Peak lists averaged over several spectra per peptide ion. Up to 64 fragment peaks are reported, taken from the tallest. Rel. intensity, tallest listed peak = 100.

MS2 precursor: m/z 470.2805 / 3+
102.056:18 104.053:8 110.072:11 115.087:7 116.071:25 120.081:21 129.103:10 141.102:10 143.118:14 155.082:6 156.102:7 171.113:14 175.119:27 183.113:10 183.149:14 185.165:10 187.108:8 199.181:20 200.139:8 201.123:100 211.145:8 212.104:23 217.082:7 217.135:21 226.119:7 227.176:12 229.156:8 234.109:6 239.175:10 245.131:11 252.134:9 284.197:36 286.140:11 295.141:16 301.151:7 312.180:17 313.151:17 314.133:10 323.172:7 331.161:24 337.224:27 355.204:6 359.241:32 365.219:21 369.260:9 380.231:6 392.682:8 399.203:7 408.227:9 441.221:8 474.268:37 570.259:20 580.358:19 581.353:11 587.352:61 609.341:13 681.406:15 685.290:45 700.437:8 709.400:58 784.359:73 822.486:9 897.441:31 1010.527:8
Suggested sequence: LRVPNEILDLAR
Match probability: 99%
Modified residues: none; Explained intensity: 27%; Order not shown by the fragments: L1-V3, P4-N5, L10-A11
Identified fragments: 102.056 is imm. E, 175.119 is y1, 355.204 is b6++, 359.241 is y3, 369.260 is b3, 474.268 is y4, 580.358 is b5, 581.353 is b5 13C, 587.352 is y5, 681.406 is a6, 700.437 is y6, 709.400 is b6, 822.486 is b7

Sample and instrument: The biological source of the sample is Escherichia coli. Fragmentation was done with HCD.